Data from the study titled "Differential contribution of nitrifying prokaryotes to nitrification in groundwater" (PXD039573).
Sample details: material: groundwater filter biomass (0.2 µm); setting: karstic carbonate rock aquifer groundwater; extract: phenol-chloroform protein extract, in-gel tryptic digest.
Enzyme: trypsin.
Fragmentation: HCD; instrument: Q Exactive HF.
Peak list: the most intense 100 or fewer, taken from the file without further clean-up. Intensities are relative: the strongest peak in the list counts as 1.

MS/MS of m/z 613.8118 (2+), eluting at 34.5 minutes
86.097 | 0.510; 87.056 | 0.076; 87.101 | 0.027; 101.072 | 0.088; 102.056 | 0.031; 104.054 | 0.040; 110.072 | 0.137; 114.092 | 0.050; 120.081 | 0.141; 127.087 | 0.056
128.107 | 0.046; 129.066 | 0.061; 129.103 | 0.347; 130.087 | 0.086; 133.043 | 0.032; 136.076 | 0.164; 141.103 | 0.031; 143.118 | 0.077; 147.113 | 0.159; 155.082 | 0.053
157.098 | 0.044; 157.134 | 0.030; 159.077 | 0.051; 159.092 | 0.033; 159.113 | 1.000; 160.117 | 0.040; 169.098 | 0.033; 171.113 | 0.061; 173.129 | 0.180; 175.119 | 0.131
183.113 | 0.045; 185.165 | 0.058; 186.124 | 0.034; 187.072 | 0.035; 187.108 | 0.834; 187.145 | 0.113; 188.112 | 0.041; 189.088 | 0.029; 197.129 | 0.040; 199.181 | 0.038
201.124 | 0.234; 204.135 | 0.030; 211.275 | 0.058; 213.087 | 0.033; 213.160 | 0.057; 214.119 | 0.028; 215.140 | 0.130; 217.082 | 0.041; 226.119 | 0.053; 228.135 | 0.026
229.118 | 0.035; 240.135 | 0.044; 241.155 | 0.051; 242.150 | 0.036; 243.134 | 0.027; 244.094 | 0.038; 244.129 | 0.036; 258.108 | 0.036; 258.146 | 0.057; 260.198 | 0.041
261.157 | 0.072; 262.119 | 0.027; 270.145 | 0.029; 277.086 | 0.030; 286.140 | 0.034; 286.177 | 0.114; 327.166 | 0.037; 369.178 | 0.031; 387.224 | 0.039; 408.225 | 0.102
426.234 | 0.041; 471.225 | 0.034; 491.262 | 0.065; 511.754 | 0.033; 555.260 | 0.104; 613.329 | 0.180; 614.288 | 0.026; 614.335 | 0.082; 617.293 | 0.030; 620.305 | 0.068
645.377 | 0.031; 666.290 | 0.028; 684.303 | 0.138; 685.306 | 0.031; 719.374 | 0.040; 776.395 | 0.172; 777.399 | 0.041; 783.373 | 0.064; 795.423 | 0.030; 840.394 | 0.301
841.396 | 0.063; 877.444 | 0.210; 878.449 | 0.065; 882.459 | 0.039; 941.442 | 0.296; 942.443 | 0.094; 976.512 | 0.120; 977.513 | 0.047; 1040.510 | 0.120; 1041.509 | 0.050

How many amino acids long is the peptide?
Number of residues: 11.

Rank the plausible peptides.
SVVTGVEM(+15.99)FNK [99%]

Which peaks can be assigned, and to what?
87.06 is imm N, 102.06 is imm E, 104.05 is imm M, 120.08 is imm F, 129.10 is y1-H2O, 130.09 is y1-NH3, 147.11 is y1, 157.10 is GV internal, 159.08 is TG internal, 159.11 is a2, 160.12 is a2 13C, 169.10 is b2-H2O, 173.13 is VT-CO internal, 183.11 is VT-H2O internal, 187.11 is b2, 188.11 is b2 13C, 201.12 is VT internal, 229.12 is VE internal, 240.14 is VTG-H2O internal, 244.13 is y2-NH3, 258.15 is VTG internal, 261.16 is y2, 262.12 is FN internal, 277.09 is EM(+15.99) internal, 286.14 is GVE internal, 286.18 is b3, 387.22 is b4, 408.23 is y3, 426.23 is b5-H2O, 471.23 is y8++, 491.26 is y4-CH4SO, 511.75 is y9-H2O++, 555.26 is y4, 620.31 is y5-CH4SO, 666.29 is y5-H2O, 684.30 is y5, 685.31 is y5 13C, 719.37 is y6-CH4SO, 776.40 is y7-CH4SO, 777.40 is y7-CH4SO 13C, 783.37 is y6, 840.39 is y7, 841.40 is y7 13C, 877.44 is y8-CH4SO, 878.45 is y8-CH4SO 13C, 941.44 is y8, 942.44 is y8 13C, 976.51 is y9-CH4SO, 977.51 is y9-CH4SO 13C, 1040.51 is y9, 1041.51 is y9 13C

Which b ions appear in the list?
b2, b3 and b4.